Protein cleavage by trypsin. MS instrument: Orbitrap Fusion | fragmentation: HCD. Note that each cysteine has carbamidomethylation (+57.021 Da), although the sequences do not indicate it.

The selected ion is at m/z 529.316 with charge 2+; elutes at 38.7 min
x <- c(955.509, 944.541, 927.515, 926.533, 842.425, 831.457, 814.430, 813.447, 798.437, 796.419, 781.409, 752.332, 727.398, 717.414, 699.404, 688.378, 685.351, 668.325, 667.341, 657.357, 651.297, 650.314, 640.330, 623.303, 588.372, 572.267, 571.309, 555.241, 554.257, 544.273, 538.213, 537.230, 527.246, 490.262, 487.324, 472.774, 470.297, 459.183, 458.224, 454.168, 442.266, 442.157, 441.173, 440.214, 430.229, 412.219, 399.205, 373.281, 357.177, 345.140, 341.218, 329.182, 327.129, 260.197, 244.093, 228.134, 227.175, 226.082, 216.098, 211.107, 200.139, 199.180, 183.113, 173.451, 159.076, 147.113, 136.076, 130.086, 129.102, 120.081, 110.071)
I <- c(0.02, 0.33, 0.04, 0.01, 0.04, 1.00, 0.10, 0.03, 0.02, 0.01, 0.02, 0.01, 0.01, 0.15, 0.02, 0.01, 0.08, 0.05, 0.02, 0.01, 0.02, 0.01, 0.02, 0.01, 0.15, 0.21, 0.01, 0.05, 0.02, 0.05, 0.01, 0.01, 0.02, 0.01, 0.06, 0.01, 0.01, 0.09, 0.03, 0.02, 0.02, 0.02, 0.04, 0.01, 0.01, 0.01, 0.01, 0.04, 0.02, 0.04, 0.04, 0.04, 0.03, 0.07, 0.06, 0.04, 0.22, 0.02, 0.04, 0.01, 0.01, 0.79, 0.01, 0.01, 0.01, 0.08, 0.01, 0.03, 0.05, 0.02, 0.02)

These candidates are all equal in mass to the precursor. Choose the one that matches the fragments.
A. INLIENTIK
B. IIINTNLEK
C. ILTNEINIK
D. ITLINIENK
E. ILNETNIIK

E, i.e. ILNETNIIK. Counting the matched b and y ions gives 8 for A, 5 for B, 10 for C, 3 for D and 14 for E.

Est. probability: 99%
Annotation:
- 147.113: y1
- 260.197: y2
- 373.281: y3
- 487.324: y4
- 588.372: y5
- 717.414: y6
- 831.457: y7
- 944.541: y8
- 472.774: y8 2+
- 227.175: b2
- 341.218: b3
- 571.309: b5
- 685.351: b6
- 798.437: b7
- 129.102: y1-H2O
- 130.086: y1-NH3
- 470.297: y4-NH3
- 699.404: y6-H2O
- 813.447: y7-H2O
- 814.430: y7-NH3
- 926.533: y8-H2O
- 927.515: y8-NH3
- 667.341: b6-H2O
- 668.325: b6-NH3
- 781.409: b7-NH3
- 199.180: a2
- 657.357: a6
- 200.139: internal LN-CO
- 216.098: internal TN
- 226.082: internal NE-H2O
- 228.134: internal LN
- 244.093: internal NE
- 327.129: internal NET-H2O
- 329.182: internal TNI
- 345.140: internal NET
- 357.177: internal LNE
- 442.266: internal TNII
- 458.224: internal LNET
- 459.183: internal NETN